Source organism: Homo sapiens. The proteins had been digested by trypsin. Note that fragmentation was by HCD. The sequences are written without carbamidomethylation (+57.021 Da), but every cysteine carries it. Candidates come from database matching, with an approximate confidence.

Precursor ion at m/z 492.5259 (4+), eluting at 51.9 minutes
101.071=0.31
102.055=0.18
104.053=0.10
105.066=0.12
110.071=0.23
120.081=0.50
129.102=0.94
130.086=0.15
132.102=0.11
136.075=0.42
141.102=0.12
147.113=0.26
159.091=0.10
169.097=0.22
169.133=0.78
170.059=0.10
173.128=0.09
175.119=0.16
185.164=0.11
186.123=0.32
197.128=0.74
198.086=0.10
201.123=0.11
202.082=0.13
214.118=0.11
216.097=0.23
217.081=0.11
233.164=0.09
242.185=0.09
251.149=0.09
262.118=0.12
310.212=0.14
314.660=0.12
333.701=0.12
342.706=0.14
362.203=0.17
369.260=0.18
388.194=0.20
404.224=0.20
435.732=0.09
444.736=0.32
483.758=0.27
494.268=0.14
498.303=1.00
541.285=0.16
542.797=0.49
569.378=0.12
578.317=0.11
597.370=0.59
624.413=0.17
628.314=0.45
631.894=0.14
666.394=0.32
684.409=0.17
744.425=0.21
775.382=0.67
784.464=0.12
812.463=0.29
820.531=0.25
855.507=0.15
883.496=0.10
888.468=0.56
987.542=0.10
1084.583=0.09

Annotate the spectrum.
175.119 y1, 404.224 y4, 541.285 y5, 628.314 y6, 314.660 y6++, 775.382 y7, 388.194 y7++, 888.468 y8, 444.736 y8++, 987.542 y9, 494.268 y9++, 1084.583 y10, 542.797 y10++, 362.203 y10+++, 578.317 y11++, 369.260 b3, 498.303 b4, 597.370 b5, 684.409 b6, 342.706 b6++, 812.463 b7, 883.496 b8, 435.732 y8-H2O++, 120.081 b2-NH3++, 666.394 b6-H2O, 333.701 b6-H2O++, 569.378 a5, 784.464 a7, 855.507 a8, 141.102 AP-CO internal, 169.097 AP internal, 169.133 PV-CO internal, 197.128 PV internal, 198.086 SQ-H2O internal, 216.097 SQ internal, 310.212 PVI internal, 101.071 Imm-Q, 102.055 Imm-E, 110.071 Imm-H

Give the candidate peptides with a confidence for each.
RVLEVSQAPVIFSHSAAR
Conf.: very strong

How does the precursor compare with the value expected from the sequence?
Calculated m/z: 492.5260; error: -0.2 ppm.

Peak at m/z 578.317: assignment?
At m/z 578.317 the ion is y11++, which denotes the last 11 residues (APVIFSHSAAR), charge 2+.